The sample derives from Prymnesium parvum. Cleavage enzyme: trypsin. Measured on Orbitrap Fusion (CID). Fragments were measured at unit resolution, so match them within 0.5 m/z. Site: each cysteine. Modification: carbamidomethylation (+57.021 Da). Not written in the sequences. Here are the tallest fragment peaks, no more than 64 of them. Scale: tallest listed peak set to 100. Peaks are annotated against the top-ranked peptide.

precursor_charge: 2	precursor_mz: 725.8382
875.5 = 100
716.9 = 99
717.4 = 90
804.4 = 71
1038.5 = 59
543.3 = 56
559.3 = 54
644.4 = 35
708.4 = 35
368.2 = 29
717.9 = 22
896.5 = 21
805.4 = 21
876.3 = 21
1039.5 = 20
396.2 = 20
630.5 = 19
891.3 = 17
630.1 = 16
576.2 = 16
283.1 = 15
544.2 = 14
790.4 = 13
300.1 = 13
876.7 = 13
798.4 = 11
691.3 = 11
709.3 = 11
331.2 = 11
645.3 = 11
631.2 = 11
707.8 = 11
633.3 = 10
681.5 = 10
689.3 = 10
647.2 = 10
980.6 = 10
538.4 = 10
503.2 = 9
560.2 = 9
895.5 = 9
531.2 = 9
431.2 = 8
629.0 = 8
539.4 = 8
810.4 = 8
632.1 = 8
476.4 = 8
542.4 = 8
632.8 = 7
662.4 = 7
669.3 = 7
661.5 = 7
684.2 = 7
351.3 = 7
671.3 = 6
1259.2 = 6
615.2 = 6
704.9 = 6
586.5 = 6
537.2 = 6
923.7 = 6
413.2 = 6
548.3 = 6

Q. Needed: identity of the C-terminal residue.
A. R, that is, arginine.

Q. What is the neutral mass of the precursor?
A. It comes to 1449.662 Da, via (m/z − 1.00728) × 2.

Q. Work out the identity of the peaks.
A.
| m/z | ion |
|---|---|
| 331.2 | y3 |
| 543.3 | y5 |
| 644.4 | y6 |
| 804.4 | y7 |
| 875.5 | y8 |
| 1038.5 | y9 |
| 633.3 | y11^2 |
| 300.1 | b3 |
| 413.2 | b4 |
| 576.2 | b5 |
| 647.2 | b6 |
| 283.1 | b3-NH3 |
| 396.2 | b4-NH3 |
| 559.3 | b5-NH3 |
| 790.4 | b7-NH3 |
| 891.3 | b8-NH3 |
| 548.3 | a5 |
| 716.9 | parent-H2O^2 |
| 544.2 | y5 isotope |
| 560.2 | b5-NH3 isotope |
| 645.3 | y6 isotope |
| 805.4 | y7 isotope |
| 876.3 | y8 isotope |
| 1039.5 | y9 isotope |

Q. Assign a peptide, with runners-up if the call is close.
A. QGNLYACTPDGVR
Reliability: 99%

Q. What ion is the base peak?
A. That's y8 at m/z 875.5, in other words the last 8 residues (ACTPDGVR), charge 1+.

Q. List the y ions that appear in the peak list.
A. y3, y5, y6, y7, y8, y9 and y11.

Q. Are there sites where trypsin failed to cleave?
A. Count: 0.